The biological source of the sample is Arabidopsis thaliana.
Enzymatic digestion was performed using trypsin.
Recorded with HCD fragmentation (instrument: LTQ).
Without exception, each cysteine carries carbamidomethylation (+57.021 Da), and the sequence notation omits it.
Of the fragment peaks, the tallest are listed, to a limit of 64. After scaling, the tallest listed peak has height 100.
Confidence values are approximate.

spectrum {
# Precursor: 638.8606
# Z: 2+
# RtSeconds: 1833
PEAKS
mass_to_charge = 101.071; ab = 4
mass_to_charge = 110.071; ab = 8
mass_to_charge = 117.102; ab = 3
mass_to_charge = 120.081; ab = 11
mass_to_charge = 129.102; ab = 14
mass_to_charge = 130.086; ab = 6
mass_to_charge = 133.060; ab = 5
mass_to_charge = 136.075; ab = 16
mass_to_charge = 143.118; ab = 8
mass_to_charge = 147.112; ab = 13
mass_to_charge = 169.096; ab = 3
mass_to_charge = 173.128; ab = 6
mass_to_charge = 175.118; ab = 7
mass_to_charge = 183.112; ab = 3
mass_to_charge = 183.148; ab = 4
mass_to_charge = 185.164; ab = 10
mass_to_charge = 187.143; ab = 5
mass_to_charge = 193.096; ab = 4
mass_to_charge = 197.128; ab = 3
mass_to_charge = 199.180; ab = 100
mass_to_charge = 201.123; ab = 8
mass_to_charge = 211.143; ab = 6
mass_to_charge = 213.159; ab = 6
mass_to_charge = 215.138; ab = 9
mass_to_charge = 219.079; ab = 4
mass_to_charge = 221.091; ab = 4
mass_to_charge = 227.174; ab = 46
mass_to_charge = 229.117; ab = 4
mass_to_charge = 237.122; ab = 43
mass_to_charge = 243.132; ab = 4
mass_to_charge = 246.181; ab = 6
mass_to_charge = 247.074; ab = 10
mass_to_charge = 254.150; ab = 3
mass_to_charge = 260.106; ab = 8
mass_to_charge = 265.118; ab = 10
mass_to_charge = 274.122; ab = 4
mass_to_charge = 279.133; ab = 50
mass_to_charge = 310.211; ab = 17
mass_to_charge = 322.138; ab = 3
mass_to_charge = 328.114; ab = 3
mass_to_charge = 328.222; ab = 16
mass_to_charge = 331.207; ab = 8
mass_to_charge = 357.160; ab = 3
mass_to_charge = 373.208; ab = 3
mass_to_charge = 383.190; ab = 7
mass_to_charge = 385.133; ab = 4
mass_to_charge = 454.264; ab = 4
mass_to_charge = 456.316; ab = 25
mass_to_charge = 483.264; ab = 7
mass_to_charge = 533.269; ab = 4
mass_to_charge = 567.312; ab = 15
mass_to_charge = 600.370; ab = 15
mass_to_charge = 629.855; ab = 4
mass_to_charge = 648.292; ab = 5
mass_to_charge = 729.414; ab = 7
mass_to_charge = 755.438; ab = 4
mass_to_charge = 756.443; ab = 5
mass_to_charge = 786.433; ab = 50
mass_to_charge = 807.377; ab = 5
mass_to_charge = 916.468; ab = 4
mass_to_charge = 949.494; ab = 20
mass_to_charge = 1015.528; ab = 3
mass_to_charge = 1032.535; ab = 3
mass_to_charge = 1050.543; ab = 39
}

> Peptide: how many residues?
12 residues in total.

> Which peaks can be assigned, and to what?
147.11 -> y1, 246.18 -> y2, 456.32 -> y4, 600.37 -> y6, 729.41 -> y7, 786.43 -> y8, 949.49 -> y9, 1050.54 -> y10, 227.17 -> b2, 328.22 -> b3, 129.10 -> y1-H2O, 130.09 -> y1-NH3, 1032.54 -> y10-H2O, 310.21 -> b3-H2O, 199.18 -> a2, 629.86 -> precursor-H2O²⁺, 183.15 -> int. PL-CO, 185.16 -> int. LV-CO, 187.14 -> int. IT-CO, 193.10 -> int. YG-CO, 197.13 -> int. IT-H2O, 211.14 -> int. PL, 213.16 -> int. LV, 215.14 -> int. IT, 221.09 -> int. YG, 237.12 -> int. TY-CO, 265.12 -> int. TY, 322.14 -> int. TYG, 136.08 -> imm(Y)

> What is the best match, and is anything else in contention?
{"LITYGEGSPLVK": 0.99}

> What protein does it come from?
MLP-like protein 423 (MLP423, Q93VR4), residues 57 to 68 (shared; other genes: 1).

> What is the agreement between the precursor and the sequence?
The error is -0.6 ppm relative to the theoretical m/z of 638.8610.

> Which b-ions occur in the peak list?
b2 and b3.

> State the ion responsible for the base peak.
Ion: a2. m/z: 199.180. Corresponds to the first 2 residues (LI), charge 1+, minus CO.